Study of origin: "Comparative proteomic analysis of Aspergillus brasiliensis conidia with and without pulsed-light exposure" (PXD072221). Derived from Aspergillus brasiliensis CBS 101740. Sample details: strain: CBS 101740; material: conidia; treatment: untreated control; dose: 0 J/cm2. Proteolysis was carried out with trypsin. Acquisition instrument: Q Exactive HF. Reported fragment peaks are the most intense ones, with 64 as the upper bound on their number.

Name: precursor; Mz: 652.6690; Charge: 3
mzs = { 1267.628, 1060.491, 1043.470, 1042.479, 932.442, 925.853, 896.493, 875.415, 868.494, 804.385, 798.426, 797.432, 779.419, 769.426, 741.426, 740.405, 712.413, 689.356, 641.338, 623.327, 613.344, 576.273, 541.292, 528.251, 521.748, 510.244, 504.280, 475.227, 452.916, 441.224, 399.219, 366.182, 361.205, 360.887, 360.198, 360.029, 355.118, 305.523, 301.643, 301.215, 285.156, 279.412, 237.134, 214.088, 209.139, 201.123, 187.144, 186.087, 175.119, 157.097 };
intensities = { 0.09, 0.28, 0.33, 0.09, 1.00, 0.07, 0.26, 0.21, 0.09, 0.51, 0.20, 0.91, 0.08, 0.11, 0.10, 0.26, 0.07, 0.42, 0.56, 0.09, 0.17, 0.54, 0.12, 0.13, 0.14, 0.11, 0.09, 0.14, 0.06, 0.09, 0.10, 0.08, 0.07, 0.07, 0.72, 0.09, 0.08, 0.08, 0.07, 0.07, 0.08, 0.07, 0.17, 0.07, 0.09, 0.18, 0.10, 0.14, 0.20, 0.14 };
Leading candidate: HVGFSLVGVQGADITDGQR
Match probability: 0.99
Calculated mass: 1954.9861 Da | Mass error: -0.5 ppm | Bond coverage: 15 of 18 | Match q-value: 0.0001 | From protein: Fimbrin (ASPBRDRAFT_59044, A0A1L9U7G7) | Residues: 488-506 | Neutral mass: 1954.985 Da | Order not fixed by the main ion series: H1-V2, G3-F4, G17-Q18
Peak annotations: 157.097: VG internal; 175.119: y1; 186.087: QG internal; 201.123: SL internal; 209.139: a2; 237.134: b2; 285.156: GVQ internal; 360.198: y3; 399.219: b8++; 441.224: b4; 475.227: y4; 510.244: b5-H2O; 521.748: y10-H2O++; 528.251: b5; 541.292: b11++; 576.273: y5; 613.344: a6; 623.327: b6-H2O; 641.338: b6; 689.356: y6; 712.413: a7; 740.405: b7; 779.419: b8-H2O; 797.432: b8; 804.385: y7; 875.415: y8; 896.493: b9; 932.442: y9; 1042.479: y10-H2O; 1043.470: y10-NH3; 1060.491: y10; 1267.628: b13